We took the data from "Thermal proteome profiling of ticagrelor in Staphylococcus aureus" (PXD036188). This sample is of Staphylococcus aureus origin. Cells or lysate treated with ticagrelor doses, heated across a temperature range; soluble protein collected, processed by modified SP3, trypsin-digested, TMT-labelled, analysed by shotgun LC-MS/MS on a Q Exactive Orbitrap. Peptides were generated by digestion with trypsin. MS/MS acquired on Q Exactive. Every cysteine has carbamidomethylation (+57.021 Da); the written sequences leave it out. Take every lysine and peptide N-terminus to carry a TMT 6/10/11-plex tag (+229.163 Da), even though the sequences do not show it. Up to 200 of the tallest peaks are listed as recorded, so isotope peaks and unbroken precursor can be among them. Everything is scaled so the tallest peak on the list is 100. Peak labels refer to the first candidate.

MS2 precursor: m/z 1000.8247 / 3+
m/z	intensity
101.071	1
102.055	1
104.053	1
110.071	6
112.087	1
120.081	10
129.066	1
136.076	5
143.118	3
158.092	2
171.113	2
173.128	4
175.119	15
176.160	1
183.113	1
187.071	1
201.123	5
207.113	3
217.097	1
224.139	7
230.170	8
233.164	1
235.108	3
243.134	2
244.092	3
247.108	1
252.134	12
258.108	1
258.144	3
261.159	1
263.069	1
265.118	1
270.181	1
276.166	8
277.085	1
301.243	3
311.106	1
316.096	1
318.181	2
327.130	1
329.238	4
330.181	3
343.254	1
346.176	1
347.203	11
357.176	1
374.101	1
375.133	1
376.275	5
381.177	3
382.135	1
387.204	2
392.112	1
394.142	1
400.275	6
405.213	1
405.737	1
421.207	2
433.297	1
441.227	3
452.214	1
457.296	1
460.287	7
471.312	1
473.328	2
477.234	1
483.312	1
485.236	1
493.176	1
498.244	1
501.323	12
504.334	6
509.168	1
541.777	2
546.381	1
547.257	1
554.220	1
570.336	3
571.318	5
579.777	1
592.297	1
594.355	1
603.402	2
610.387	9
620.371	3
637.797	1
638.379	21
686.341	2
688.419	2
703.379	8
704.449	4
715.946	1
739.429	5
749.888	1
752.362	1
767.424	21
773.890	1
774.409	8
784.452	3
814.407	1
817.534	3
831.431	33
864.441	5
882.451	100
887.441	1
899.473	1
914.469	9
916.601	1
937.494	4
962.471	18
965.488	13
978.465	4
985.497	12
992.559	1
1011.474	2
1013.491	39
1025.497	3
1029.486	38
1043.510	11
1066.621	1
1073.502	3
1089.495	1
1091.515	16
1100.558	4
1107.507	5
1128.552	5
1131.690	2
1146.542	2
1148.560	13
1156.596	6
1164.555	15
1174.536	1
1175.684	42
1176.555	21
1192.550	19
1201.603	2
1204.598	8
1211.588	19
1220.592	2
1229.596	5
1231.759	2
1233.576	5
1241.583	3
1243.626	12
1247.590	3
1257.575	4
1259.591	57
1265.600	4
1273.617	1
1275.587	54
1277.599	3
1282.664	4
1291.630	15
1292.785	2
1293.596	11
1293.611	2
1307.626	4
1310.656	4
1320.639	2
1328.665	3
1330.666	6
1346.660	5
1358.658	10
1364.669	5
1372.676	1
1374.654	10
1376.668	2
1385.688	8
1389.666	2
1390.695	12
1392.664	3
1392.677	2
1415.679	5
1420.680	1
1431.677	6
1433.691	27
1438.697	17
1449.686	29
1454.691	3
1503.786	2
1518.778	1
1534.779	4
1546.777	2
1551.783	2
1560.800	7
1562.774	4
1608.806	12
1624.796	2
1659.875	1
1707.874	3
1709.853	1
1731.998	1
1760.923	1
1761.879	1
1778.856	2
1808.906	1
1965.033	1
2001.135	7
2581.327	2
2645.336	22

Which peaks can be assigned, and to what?
175.119 = y1; 276.166 = y2; 347.203 = y3; 460.287 = y4; 703.379 = y6; 774.409 = y7; 831.431 = y8; 962.471 = y9; 1091.515 = y10; 1204.598 = y11; 1291.630 = y12; 1438.697 = y13; 1551.783 = y14; 1608.806 = y15; 1707.874 = y16; 1808.906 = y17; 329.238 = b1; 400.275 = b2; 501.323 = b3; 638.379 = b4; 767.424 = b5; 882.451 = b6; 1029.486 = b7; 1192.550 = b8; 1293.596 = b9; 1392.664 = b10; 1449.686 = b11; 1562.774 = b12; 1709.853 = b13; 158.092 = y1-NH3; 570.336 = y5-H2O; 571.318 = y5-NH3; 686.341 = y6-NH3; 814.407 = y8-NH3; 1073.502 = y10-H2O; 1273.617 = y12-H2O; 1420.680 = y13-H2O; 483.312 = b3-H2O; 620.371 = b4-H2O; 864.441 = b6-H2O; 965.488 = b7-CH4SO; 1011.474 = b7-H2O; 1128.552 = b8-CH4SO; 1174.536 = b8-H2O; 1229.596 = b9-CH4SO; 1275.587 = b9-H2O; 1328.665 = b10-CH4SO; 1374.654 = b10-H2O; 1385.688 = b11-CH4SO; 1431.677 = b11-H2O; 1778.856 = b14-H2O; 301.243 = a1; 473.328 = a3; 610.387 = a4; 739.429 = a5; 1164.555 = a8; 1265.600 = a9; 1364.669 = a10; 1534.779 = a12; 129.066 = int(GA); 143.118 = int(GI-CO); 171.113 = int(GI); 173.128 = int(TV-CO); 183.113 = int(TV-H2O); 187.071 = int(AD); 201.123 = int(TV); 207.113 = int(FS-CO); 217.097 = int(FS-H2O); 233.164 = int(IF-CO); 235.108 = int(FS); 243.134 = int(LE); 244.092 = int(DQ); 247.108 = int(YT-H2O); 258.144 = int(TVG); 261.159 = int(IF); 263.069 = int(DM(ox)); 265.118 = int(YT); 270.181 = int(VGI); 311.106 = int(M(ox)Y); 318.181 = int(GIF); 357.176 = int(DQL); 374.101 = int(EDM(ox)-H2O); 375.133 = int(MGAD); 382.135 = int(HED); 392.112 = int(EDM(ox)); 405.213 = int(GIFS); 421.207 = int(YTVG); 477.234 = int(FSLE); 101.071 = Q immonium; 102.055 = E immonium; 104.053 = M immonium; 110.071 = H immonium; 112.087 = R-NH3 immonium; 120.081 = F immonium; 136.076 = Y immonium; 230.170 = cleaved tag

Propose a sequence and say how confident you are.
VATHEDM(ox)YTVGIFSLEMGADQLATR, very strong, 99%

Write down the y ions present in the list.
y1, y2, y3, y4, y6, y7, y8, y9, y10, y11, y12, y13, y14, y15, y16 and y17.

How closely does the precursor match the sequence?
The expected m/z is 1000.8263, making the error -1.6 ppm.

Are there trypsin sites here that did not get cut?
No site was missed.